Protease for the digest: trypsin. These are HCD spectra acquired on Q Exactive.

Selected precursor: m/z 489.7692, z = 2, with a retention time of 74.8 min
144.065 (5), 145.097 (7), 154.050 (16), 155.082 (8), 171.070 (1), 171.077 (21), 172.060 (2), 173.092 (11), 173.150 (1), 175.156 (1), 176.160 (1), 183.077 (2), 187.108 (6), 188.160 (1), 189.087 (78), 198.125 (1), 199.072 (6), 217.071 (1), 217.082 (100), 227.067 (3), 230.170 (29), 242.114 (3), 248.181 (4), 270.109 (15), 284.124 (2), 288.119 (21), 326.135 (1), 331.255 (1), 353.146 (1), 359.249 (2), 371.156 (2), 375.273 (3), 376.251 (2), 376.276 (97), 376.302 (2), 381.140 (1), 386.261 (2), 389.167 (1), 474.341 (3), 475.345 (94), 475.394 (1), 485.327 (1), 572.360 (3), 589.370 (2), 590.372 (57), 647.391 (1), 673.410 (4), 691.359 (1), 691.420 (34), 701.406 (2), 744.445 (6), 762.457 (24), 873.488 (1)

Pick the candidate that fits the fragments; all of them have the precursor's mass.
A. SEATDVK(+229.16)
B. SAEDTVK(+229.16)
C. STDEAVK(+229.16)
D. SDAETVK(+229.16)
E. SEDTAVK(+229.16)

Pick A, SEATDVK(+229.16).

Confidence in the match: very strong
Matched peaks: 376.276: y1, 475.345: y2, 590.372: y3, 691.420: y4, 762.457: y5, 217.082: b2, 288.119: b3, 389.167: b4, 359.249: y1-NH3, 572.360: y3-H2O, 673.410: y4-H2O, 744.445: y5-H2O, 873.488: y6-H2O, 199.072: b2-H2O, 270.109: b3-H2O, 371.156: b4-H2O, 189.087: a2, 145.097: internal AT-CO, 155.082: internal AT-H2O, 173.092: internal AT, 230.170: intact tag